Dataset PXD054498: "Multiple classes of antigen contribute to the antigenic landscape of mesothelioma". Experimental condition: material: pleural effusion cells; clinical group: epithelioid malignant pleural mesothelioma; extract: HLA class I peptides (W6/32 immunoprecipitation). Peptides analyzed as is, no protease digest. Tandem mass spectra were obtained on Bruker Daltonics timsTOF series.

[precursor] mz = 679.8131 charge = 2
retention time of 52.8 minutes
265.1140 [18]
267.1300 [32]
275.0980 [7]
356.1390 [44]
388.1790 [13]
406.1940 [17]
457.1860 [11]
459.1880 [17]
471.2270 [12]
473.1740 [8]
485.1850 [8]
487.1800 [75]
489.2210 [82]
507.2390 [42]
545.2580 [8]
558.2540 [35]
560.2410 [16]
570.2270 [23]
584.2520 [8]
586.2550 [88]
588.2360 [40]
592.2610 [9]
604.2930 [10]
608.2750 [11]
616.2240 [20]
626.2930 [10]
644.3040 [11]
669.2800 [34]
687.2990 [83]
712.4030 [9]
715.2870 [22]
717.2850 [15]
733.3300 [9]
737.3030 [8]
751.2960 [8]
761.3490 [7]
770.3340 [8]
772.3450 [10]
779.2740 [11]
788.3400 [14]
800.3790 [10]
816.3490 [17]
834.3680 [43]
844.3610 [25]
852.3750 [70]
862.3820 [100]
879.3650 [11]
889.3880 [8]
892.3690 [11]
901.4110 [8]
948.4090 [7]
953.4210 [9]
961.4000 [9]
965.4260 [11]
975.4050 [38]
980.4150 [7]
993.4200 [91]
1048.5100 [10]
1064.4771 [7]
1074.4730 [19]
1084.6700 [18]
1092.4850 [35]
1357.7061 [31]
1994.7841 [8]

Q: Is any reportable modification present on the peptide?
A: No, there is none to report.

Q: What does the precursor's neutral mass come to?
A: Mass (neutral) 1357.612 Da, computed as (m/z − 1.00728) × 2.

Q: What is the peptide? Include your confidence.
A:
  EYLTPEEMVTF - firm

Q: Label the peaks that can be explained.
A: y(2) (267.1300), y(5) (626.2930), y(7) (852.3750), y(8) (953.4210), b(3) (406.1940), b(4) (507.2390), b(5) (604.2930), b(6) (733.3300), b(7) (862.3820), b(8) (993.4200), b(9) (1092.4850), y(5)-H2O (608.2750), y(6)-H2O (737.3030), y(7)-H2O (834.3680), y(9)-H2O (1048.5100), b(2)-H2O (275.0980), b(3)-H2O (388.1790), b(4)-H2O (489.2210), b(7)-H2O (844.3610), b(8)-H2O (975.4050), b(9)-H2O (1074.4730), a(2) (265.1140), a(8) (965.4260), a(9) (1064.4771), internal PEE (356.1390), internal TPEE (457.1860), internal PEEM (487.1800), internal PEEMV (586.2550), internal PEEMVT (687.2990)

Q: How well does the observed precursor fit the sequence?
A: The mass error is +0.4 ppm, as the calculated m/z is 679.8129.

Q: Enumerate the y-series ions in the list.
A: y2, y5, y7 and y8.